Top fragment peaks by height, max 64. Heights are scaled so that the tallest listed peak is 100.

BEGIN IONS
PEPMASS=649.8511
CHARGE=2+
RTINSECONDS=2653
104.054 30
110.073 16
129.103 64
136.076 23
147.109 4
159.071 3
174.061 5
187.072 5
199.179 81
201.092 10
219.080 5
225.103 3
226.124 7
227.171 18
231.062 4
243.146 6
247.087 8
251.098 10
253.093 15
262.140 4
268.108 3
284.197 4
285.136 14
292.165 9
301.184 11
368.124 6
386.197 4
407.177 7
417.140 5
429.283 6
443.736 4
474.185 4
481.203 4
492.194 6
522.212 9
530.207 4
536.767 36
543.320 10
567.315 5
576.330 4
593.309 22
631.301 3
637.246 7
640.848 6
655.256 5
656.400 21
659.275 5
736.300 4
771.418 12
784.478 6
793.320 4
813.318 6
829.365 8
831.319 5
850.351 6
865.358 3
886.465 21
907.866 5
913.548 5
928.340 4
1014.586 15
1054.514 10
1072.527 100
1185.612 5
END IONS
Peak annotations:
ion	m/z
y3	301.18
y4	429.28
y5	543.32
y8	886.47
y8^2	443.74
y10	1072.53
y10^2	536.77
y11	1185.61
y11^2	593.31
b3	284.20
y1-H2O	129.10
y10-H2O	1054.51
a2	199.18
parent-H2O^2	640.85
GE internal	187.07
DD internal	231.06
NK internal	243.15
Top candidate: LIGEDDINKGPK - firm, 99%
Modifications: none
Molecular formula: C56H95N15O20
Monoisotopic mass: 1297.6878 Da
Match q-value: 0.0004
From protein: KOW domain-containing protein (GSPATT00023145001, A0E3V5)
Position in protein: 332-343
Taxon: Paramecium tetraurelia
Order not fixed by the main ion series: D5-I7, G10-K12

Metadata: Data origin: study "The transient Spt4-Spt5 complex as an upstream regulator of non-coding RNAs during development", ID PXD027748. The specimen is from Paramecium tetraurelia. Sample details: material: whole-cell extract; time: beginning of sexual cycle (meiosis); medium: WGP medium, then starved; extract: anti-FLAG immunoprecipitate. The digesting enzyme was trypsin. Measurements were performed with Q Exactive as the instrument.